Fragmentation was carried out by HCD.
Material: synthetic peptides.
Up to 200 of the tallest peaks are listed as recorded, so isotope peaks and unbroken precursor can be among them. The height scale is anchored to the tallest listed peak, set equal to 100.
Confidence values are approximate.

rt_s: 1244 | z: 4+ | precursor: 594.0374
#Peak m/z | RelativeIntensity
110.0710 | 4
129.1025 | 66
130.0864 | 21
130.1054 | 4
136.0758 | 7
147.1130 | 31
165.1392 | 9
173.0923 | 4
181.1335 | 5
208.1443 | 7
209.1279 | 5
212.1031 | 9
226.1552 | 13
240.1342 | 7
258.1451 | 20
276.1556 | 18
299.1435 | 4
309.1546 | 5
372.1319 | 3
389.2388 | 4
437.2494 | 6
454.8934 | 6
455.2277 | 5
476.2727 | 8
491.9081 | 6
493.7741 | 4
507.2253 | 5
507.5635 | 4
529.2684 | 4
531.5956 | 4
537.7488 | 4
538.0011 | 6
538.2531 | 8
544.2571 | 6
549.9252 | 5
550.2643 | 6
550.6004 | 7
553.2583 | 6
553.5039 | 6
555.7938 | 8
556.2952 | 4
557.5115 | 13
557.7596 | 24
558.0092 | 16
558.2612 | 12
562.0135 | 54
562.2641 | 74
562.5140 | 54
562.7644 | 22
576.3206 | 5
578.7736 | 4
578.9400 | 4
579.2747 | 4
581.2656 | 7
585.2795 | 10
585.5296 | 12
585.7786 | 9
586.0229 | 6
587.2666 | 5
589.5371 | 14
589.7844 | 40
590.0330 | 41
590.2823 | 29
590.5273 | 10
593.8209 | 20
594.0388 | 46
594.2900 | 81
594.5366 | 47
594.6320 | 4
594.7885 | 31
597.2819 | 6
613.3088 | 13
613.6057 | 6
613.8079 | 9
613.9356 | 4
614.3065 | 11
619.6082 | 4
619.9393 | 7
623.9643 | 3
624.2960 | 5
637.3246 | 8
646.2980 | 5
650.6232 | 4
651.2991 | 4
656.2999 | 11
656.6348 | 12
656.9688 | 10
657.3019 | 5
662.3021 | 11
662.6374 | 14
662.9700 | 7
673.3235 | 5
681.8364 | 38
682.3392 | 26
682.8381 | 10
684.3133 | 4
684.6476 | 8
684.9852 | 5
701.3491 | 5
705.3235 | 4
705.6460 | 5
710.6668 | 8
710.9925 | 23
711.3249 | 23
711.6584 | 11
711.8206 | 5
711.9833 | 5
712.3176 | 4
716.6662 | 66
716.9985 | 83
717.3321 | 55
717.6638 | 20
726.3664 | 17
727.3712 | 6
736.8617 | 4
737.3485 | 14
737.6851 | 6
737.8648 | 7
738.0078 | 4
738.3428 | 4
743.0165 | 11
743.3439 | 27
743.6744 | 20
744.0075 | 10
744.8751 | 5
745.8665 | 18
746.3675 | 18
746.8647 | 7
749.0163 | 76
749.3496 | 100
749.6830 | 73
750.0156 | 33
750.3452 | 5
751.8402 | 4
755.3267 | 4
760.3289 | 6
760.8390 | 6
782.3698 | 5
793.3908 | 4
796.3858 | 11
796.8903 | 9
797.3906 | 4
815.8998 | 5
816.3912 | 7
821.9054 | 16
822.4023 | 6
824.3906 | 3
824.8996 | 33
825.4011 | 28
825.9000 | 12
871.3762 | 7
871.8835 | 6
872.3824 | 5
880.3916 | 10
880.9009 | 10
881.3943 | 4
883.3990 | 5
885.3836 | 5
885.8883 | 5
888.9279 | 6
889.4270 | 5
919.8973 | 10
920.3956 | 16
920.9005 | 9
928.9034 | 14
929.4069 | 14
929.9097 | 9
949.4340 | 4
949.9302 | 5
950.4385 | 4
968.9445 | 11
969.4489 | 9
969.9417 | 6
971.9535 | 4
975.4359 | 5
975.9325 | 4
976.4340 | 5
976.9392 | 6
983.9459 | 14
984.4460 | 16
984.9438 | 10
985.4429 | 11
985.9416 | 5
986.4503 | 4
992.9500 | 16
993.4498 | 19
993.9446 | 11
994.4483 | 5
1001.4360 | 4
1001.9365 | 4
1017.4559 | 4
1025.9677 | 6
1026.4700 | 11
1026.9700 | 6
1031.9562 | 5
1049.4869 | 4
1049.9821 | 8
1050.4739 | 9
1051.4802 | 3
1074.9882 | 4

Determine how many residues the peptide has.
Its length is 20 residues.

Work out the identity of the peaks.
147.11 (y1 +K) | 276.16 (y2 +E) | 389.24 (y3 +I) | 476.27 (y4 +S) | 726.37 (y6 +SY) | 555.79 (y9++ +RLD) | 613.31 (y10++ +D) | 681.84 (y11++ +H) | 454.89 (y11+++) | 745.87 (y12++ +Q) | 796.39 (y13++ +T) | 824.90 (y14++ +G) | 550.26 (y14+++) | 888.93 (y15++ +Q) | 968.94 (y16++ +C[+57.0215]) | 646.30 (y16+++) | 1025.97 (y17++ +N) | 684.31 (y17+++) | 716.67 (y18+++ +P) | 537.75 (y18++++) | 749.02 (y19+++ +P) | 562.01 (y19++++) | 226.16 (b2 +KP) | 437.25 (b4 +PN) | 597.28 (b5 +C[+57.0215]) | 299.14 (b5++) | 824.39 (b14++) | 549.93 (b14+++) | 578.94 (b15+++ +S) | 949.43 (b16++ +Y) | 992.95 (b17++ +S) | 662.30 (b17+++) | 1049.49 (b18++ +I) | 743.02 (b19+++ +E) | 129.10 (y1-H2O) | 130.09 (y1-NH3) | 258.15 (y2-H2O) | 673.32 (y11-NH3++) | 736.86 (y12-H2O++) | 737.35 (y12-NH3++) | 815.90 (y14-H2O++) | 816.39 (y14-NH3++) | 1017.46 (y17-NH3++) | 208.14 (b2-H2O) | 209.13 (b2-NH3) | 983.95 (b17-H2O++) | 589.54 (p-H2O++++) | 589.78 (p-NH3++++) | 594.04 (p++++) | 212.10 (int(PN)) | 309.15 (int(PPN)) | 372.13 (int(PNC[+57.0215])) | 110.07 (immonium H) | 136.08 (immonium Y) | 130.11 (y1-H2O M+1) | 455.23 (y11+++ M+1) | 538.00 (y18++++ M+1) | 538.25 (y18++++ M+2) | 550.60 (y14+++ M+1) | 556.30 (y9++ M+1) | 562.26 (y19++++ M+1) | 562.51 (y19++++ M+2) | 562.76 (y19++++ M+3) | 579.27 (b15+++ M+1) | 590.03 (p-NH3++++ M+1) | 590.28 (p-NH3++++ M+2) | 594.29 (p++++ M+1) | 594.54 (p++++ M+2) | 594.79 (p++++ M+3) | 613.81 (y10++ M+1) | 614.31 (y10++ M+2) | 662.64 (b17+++ M+1) | 662.97 (b17+++ M+2) | 682.34 (y11++ M+1) | 682.84 (y11++ M+2) | 684.65 (y17+++ M+1) | 684.99 (y17+++ M+2) | 717.00 (y18+++ M+1) | 717.33 (y18+++ M+2) | 717.66 (y18+++ M+3) | 727.37 (y6 M+1) | 746.37 (y12++ M+1) | 746.86 (y12++ M+2) | 749.35 (y19+++ M+1) | 749.68 (y19+++ M+2) | 750.02 (y19+++ M+3) | 796.89 (y13++ M+1) | 797.39 (y13++ M+2) | 825.40 (y14++ M+1) | 825.90 (y14++ M+2) | 889.43 (y15++ M+1) | 949.93 (b16++ M+1) | 950.44 (b16++ M+2) | 969.45 (y16++ M+1) | 984.45 (b17-H2O++ M+1) | 984.94 (b17-H2O++ M+2) | 985.44 (b17-H2O++ M+3) | 993.45 (b17++ M+1) | 993.94 (b17++ M+2) | 994.45 (b17++ M+3) | 1026.47 (y17++ M+1) | 1026.97 (y17++ M+2) | 1049.98 (b18++ M+1)

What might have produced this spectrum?
KPPNC[+57.0215]QGTQHDRLDSYSIEK (99%)